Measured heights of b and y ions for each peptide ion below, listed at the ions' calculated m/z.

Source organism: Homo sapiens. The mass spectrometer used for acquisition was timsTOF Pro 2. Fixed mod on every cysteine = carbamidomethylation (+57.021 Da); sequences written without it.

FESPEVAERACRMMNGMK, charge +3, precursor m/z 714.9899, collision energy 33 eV
- 277.118	0.258 = b2
- 364.150	0.348 = b3
- 627.788	0.351 = y10 2+
- 711.299	0.079 = y6
- 716.836	0.387 = b12 2+
- 727.828	0.319 = y12 2+
- 841.883	0.222 = y14 2+
- 847.876	0.545 = b14 2+
- 890.410	0.462 = y15 2+
- 933.408	0.459 = b16 2+
- 933.926	1.000 = y16 2+
- 998.447	0.133 = y17 2+
- 998.928	0.298 = b17 2+

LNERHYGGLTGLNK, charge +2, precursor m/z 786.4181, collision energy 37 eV
- 261.156	0.548 = y2
- 374.240	1.000 = y3
- 431.261	0.896 = y4
- 513.278	0.193 = b4
- 532.309	0.607 = y5
- 645.393	0.459 = y6
- 650.337	0.778 = b5
- 702.414	0.511 = y7
- 759.436	0.267 = y8
- 813.400	0.541 = b6
- 870.422	0.378 = b7
- 1040.527	0.415 = b9
- 1141.575	0.682 = b10
- 1198.596	0.363 = b11
- 1311.680	0.393 = b12
- 1344.702	0.467 = y12

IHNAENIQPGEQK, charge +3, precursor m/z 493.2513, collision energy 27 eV
- 275.171	0.153 = y2
- 340.162	0.322 = b6 2+
- 365.193	0.318 = b3
- 404.214	0.146 = y3
- 436.230	0.272 = b4
- 461.235	0.170 = y4
- 558.288	1.000 = y5
- 565.273	0.450 = b5
- 666.321	0.132 = b12 2+
- 679.316	0.693 = b6
- 686.347	0.301 = y6
- 792.400	0.474 = b7
- 799.431	0.103 = y7
- 920.458	0.109 = b8
- 1042.516	0.133 = y9

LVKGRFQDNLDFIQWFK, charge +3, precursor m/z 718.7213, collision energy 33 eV
- 398.276	0.622 = b4
- 472.769	0.607 = b8 2+
- 480.261	1.000 = y3
- 548.795	0.763 = y8 2+
- 586.333	0.822 = b10 2+
- 608.319	0.385 = y4
- 643.846	0.704 = b11 2+
- 717.380	0.489 = b12 2+
- 721.403	0.430 = y5
- 773.922	0.659 = b13 2+
- 868.472	0.533 = y6
- 907.455	0.645 = y14 2+
- 971.502	0.978 = y15 2+
- 983.499	0.830 = y7
- 1171.658	0.496 = b10
- 1433.754	0.444 = b12

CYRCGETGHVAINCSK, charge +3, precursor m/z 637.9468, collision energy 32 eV
- 324.101	0.100 = b2
- 349.131	0.227 = b5 2+
- 394.175	0.160 = y3
- 413.652	0.068 = b6 2+
- 464.176	0.195 = b7 2+
- 464.737	0.202 = y8 2+
- 493.248	0.202 = y9 2+
- 508.218	0.142 = y4
- 543.772	0.651 = y10 2+
- 561.216	1.000 = b9 2+
- 608.293	0.165 = y11 2+
- 610.750	0.354 = b10 2+
- 621.302	0.157 = y5
- 636.804	0.136 = y12 2+
- 640.233	0.037 = b4
- 646.269	0.226 = b11 2+
- 692.340	0.176 = y6
- 697.254	0.118 = b5
- 702.811	0.291 = b12 2+
- 716.819	0.229 = y13 2+
- 759.832	0.204 = b13 2+
- 791.408	0.287 = y7
- 794.870	0.087 = y14 2+
- 826.297	0.096 = b6
- 839.848	0.145 = b14 2+
- 876.401	0.134 = y15 2+
- 883.364	0.131 = b15 2+
- 927.345	0.115 = b7
- 928.467	0.080 = y8
- 984.366	0.261 = b8
- 985.488	0.282 = y9
- 1121.425	0.103 = b9
- 1220.494	0.131 = b10
- 1404.615	0.015 = b12

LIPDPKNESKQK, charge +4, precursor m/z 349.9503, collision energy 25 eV
- 227.175	0.558 = b2
- 403.266	0.779 = y3
- 431.243	0.744 = y7 2+
- 479.769	1.000 = y8 2+
- 537.283	0.558 = y9 2+
- 733.384	0.151 = y6
- 861.479	1.000 = y7

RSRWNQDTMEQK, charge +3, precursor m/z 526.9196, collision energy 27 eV
- 275.171	0.424 = y2
- 404.214	0.458 = y3
- 414.715	0.431 = b6 2+
- 472.228	0.424 = b7 2+
- 522.752	0.344 = b8 2+
- 586.321	0.233 = b4
- 588.272	0.740 = b9 2+
- 636.302	0.229 = y5
- 652.794	0.736 = b10 2+
- 716.823	1.000 = b11 2+
- 751.329	0.403 = y6

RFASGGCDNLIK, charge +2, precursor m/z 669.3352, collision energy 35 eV
- 260.197	0.485 = y2
- 373.281	0.319 = y3
- 375.214	0.379 = b3
- 462.246	0.383 = b4
- 487.324	0.187 = y4
- 519.267	0.353 = b5
- 576.289	0.289 = b6
- 602.351	0.140 = y5
- 736.320	1.000 = b7
- 851.346	0.753 = b8
- 876.424	0.426 = y8
- 963.456	0.400 = y9
- 965.389	0.549 = b9
- 1034.494	0.340 = y10
- 1078.474	0.404 = b10
- 1181.562	0.268 = y11
- 1191.557	0.238 = b11

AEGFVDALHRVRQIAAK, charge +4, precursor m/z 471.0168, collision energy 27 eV
- 201.087	0.230 = b2
- 218.150	0.685 = y2
- 258.108	0.559 = b3
- 471.304	0.311 = y8 2+
- 530.330	0.441 = y5
- 539.833	0.459 = y9 2+
- 548.780	0.599 = b10 2+
- 598.315	0.351 = b11 2+
- 631.894	0.577 = y11 2+
- 689.407	0.567 = y12 2+
- 738.942	1.000 = y13 2+
- 785.499	0.270 = y7
- 812.476	0.396 = y14 2+
- 840.986	0.478 = y15 2+
- 940.452	0.406 = b9

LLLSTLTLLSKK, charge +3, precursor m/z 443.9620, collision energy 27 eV
- 340.259	0.688 = b3
- 362.240	0.293 = y3
- 427.292	0.497 = b4
- 452.297	0.726 = y8 2+
- 475.324	0.732 = y4
- 495.813	1.000 = y9 2+
- 528.339	0.299 = b5
- 552.355	0.745 = y10 2+
- 588.408	0.828 = y5
- 689.456	0.644 = y6
- 802.540	0.395 = y7
- 903.587	0.134 = y8
- 990.619	0.312 = y9
- 1103.703	0.401 = y10

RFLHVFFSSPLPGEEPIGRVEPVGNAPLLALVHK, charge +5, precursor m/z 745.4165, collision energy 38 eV
- 284.172	0.129 = y2
- 327.198	0.512 = b5 2+
- 340.726	0.660 = y6 2+
- 383.240	0.502 = y3
- 400.732	0.426 = b6 2+
- 445.795	0.833 = y8 2+
- 474.266	1.000 = b7 2+
- 481.313	0.387 = y9 2+
- 496.324	0.383 = y4
- 517.782	0.627 = b8 2+
- 538.335	0.407 = y10 2+
- 554.320	0.469 = b4
- 561.298	0.512 = b9 2+
- 567.361	0.689 = y5
- 609.825	0.579 = b10 2+
- 653.388	0.378 = b5
- 666.367	0.407 = b11 2+
- 680.445	0.569 = y6
- 793.529	0.694 = y7
- 800.457	0.560 = b6
- 872.446	0.555 = b15 2+
- 890.582	0.909 = y8
- 947.525	0.392 = b7
- 961.619	0.421 = y9
- 990.591	0.474 = y19 2+
- 1034.557	0.048 = b8
- 1055.113	0.450 = y20 2+
- 1075.662	0.387 = y10
- 1119.634	0.479 = y21 2+
- 1121.589	0.392 = b9
- 1132.684	0.306 = y11
- 1196.671	0.689 = y23 2+
- 1198.131	0.340 = b21 2+
- 1296.192	0.402 = b23 2+
- 1331.726	0.402 = b11
- 1485.800	0.364 = b13

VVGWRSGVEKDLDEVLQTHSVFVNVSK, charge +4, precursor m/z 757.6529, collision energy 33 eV
- 333.213	0.820 = y3
- 559.304	0.522 = y10 2+
- 607.320	0.758 = b11 2+
- 623.333	0.795 = y11 2+
- 679.875	0.876 = y12 2+
- 693.393	0.522 = y6
- 721.375	1.000 = b13 2+
- 785.897	0.522 = b14 2+
- 792.461	0.460 = y7
- 793.930	0.640 = y14 2+
- 835.431	0.522 = b15 2+
- 841.468	0.199 = b8
- 851.444	0.503 = y15 2+
- 879.493	0.329 = y8
- 956.002	0.528 = b17 2+
- 965.499	0.379 = y17 2+
- 970.510	0.329 = b9
- 1029.547	0.478 = y18 2+
- 1213.632	0.273 = b11
- 1215.629	0.360 = y22 2+

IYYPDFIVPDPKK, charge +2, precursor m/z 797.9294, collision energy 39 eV
- 275.208	0.385 = y2
- 277.155	0.919 = b2
- 372.261	0.912 = y3
- 440.218	0.311 = b3
- 584.340	0.277 = y5
- 652.298	0.304 = b5
- 683.409	0.554 = y6
- 796.493	0.068 = y7
- 799.366	0.628 = b6
- 943.561	0.270 = y8
- 1155.641	1.000 = y10
- 1318.704	0.338 = y11